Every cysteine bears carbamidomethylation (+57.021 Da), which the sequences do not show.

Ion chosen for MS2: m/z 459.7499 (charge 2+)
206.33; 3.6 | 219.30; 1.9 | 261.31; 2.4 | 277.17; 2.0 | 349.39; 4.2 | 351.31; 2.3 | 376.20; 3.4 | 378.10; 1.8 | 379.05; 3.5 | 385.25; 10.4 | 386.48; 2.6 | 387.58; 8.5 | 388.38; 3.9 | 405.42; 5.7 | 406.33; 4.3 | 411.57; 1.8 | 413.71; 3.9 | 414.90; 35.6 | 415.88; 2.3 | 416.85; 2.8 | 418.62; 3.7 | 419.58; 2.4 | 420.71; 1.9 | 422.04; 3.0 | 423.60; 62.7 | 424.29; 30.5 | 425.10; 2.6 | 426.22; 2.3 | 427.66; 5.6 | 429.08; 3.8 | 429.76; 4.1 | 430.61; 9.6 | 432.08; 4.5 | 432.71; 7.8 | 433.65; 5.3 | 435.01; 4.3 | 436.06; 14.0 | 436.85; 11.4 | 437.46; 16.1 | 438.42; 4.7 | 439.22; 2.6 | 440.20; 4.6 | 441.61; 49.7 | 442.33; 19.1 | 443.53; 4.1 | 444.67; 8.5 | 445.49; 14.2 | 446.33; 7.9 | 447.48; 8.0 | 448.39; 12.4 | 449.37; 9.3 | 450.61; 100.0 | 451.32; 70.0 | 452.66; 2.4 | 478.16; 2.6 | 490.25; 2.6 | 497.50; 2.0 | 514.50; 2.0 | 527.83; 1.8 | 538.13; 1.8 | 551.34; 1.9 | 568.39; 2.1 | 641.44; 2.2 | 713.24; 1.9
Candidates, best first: unassigned
Precursor neutral mass: 917.485 Da

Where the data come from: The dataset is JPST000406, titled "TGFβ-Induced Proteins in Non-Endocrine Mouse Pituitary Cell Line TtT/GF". Origin (species): Mus musculus. Experimental condition: strain: TtT/GF; material: cultured cells; silac mix: vehicle (light) and SB431542 TGFβ receptor I inhibitor (heavy); fraction: fraction 8. Cleavage enzyme: trypsin. The measurements were made on LTQ Orbitrap. The fragment scans are low resolution (about ±0.5 m/z).